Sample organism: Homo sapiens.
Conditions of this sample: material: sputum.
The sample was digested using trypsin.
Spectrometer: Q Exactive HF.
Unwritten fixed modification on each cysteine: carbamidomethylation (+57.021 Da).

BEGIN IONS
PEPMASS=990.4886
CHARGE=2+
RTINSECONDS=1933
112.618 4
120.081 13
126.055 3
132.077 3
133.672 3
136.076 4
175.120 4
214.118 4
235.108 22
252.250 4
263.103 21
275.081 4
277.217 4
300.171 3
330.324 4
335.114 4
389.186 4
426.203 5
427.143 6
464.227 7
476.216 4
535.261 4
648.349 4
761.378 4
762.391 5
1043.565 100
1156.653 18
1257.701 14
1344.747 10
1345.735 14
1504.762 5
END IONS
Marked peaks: 120.081: imm(F) | 175.120: y1 | 214.118: internal VN | 235.108: a2 | 263.103: b2 | 275.081: internal NC | 464.227: y3 | 476.216: b4 | 535.261: y4 | 648.349: y5 | 762.391: y6 | 1043.565: y9 | 1156.653: y10 | 1257.701: y11 | 1504.762: y13
Best hit: DFVNCSTLPALNLASW(ox)R, probability 0.75